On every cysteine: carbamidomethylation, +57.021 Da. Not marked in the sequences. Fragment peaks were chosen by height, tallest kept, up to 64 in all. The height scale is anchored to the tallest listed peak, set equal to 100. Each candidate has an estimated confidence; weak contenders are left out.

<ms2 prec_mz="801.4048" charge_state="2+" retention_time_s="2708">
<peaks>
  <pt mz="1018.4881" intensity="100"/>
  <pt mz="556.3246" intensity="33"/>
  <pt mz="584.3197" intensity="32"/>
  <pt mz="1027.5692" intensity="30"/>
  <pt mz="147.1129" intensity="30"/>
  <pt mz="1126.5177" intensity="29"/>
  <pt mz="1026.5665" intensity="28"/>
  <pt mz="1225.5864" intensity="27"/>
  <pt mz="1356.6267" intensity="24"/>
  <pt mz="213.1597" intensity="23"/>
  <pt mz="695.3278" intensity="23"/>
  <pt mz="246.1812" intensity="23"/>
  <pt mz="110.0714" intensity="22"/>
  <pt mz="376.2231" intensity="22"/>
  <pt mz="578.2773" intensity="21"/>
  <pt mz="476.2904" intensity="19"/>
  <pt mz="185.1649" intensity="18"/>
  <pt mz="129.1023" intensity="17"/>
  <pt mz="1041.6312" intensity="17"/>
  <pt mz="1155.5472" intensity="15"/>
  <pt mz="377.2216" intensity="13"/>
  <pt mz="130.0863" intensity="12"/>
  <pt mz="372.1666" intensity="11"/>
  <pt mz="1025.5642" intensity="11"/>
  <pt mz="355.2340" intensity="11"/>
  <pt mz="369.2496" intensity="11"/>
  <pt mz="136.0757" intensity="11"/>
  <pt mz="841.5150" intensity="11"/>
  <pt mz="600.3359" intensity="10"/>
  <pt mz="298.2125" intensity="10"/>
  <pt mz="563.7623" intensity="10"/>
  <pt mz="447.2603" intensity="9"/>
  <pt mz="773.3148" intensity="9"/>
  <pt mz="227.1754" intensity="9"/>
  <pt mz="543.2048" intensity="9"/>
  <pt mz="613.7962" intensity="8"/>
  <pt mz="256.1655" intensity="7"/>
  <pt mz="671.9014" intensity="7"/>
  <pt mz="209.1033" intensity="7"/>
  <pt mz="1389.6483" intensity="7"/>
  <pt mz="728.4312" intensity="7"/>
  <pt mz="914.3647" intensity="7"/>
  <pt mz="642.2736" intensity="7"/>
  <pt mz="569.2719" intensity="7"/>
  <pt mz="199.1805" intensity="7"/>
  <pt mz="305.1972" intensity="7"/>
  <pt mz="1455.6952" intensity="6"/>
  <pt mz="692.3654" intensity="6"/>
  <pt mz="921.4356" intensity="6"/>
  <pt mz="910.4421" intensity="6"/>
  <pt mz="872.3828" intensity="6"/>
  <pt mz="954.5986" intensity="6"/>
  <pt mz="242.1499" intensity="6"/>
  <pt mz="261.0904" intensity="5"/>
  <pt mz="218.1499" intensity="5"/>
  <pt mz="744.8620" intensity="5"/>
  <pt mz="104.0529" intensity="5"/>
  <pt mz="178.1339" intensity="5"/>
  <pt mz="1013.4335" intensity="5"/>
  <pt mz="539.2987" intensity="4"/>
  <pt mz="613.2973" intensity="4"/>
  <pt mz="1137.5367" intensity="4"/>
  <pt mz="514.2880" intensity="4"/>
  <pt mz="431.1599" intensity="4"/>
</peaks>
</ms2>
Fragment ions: y1 +K (147.1129) | y2 +V (246.1812) | y3 +M (377.2216) | y4 +V (476.2904) | y6 +TD (692.3654) | y8 +ND (921.4356) | y9 +P (1018.4881) | y10 +H (1155.5472) | y10 2+ (578.2773) | y11 2+ +A (613.7962) | y12 +Y (1389.6483) | y12 2+ (695.3278) | y13 2+ +V (744.8620) | b2 +IV (213.1597) | b3 +Y (376.2231) | b4 +A (447.2603) | b5 +H (584.3197) | b8 +PND (910.4421) | b10 +TD (1126.5177) | b10 2+ (563.7623) | b11 +V (1225.5864) | b11 2+ (613.2973) | b12 +M (1356.6267) | b13 +V (1455.6952) | y1-H2O (129.1023) | y1-NH3 (130.0863) | y10-H2O (1137.5367) | y10-H2O 2+ (569.2719) | a2 (185.1649) | a5 (556.3246) | int AH (209.1033) | int YAH (372.1666) | int PNDTD (543.2048) | int PNDTDV (642.2736) | imm M (104.0529) | imm H (110.0714) | imm Y (136.0757)
Best hit: IVYAHPNDTDVMVK
Match probability: 99%
Alternative assignments: none in contention
Molecular formula: C71H112N18O22S; Theoretical neutral mass: 1600.7919 Da; Precursor mass error: +1.9 ppm; Explained intensity: 72%; Backbone bonds with an ion: 11 of 13; Species: Sulfurospirillum multivorans; Neutral mass: 1600.795 Da

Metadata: The study's record names Sulfurospirillum multivorans and Sulfurospirillum cavolei NBRC 109482. Conditions of this sample: material: cells; extract: crude extract, short SDS gel cleanup. Proteolysis: trypsin. MS instrument: Orbitrap Fusion | fragmentation: HCD.